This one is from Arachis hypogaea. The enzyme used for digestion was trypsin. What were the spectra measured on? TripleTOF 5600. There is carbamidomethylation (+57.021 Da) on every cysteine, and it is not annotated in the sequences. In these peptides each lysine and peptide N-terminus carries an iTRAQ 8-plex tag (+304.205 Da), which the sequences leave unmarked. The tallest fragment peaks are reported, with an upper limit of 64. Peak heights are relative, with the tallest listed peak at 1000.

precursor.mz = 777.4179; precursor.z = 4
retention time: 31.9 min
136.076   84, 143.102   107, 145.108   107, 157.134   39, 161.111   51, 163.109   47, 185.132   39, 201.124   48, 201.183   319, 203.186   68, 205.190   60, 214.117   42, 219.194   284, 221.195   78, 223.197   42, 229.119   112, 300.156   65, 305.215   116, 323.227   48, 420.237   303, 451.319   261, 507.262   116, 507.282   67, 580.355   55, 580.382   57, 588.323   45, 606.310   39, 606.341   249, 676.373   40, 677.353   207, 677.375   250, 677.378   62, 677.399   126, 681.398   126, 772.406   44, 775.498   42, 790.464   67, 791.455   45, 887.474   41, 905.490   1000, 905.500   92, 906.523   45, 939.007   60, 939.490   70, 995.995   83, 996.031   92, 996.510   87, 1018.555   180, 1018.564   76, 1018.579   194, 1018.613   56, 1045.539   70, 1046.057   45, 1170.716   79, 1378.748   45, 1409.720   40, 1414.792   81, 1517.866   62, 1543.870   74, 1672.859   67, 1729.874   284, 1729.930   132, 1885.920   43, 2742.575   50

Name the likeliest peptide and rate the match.
NSVALDIVNFGEEDEGKTEK (0.99)

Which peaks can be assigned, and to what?
451.319 → y1
1729.930 → y10
681.398 → y3
995.995 → y12^2
1414.792 → y7
1170.716 → y5
1543.870 → y8
1045.539 → y13^2
1672.859 → y9
939.007 → y11^2
580.355 → y2
588.323 → b3-NH3
772.406 → y8^2
887.474 → b6-NH3

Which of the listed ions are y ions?
y1, y2, y3, y5, y7, y8, y9, y10, y11, y12 and y13.

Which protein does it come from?
26S proteasome non-ATPase regulatory subunit 4 homolog (Ahy_A01g003961, A0A445EUE2), residues 135 to 154.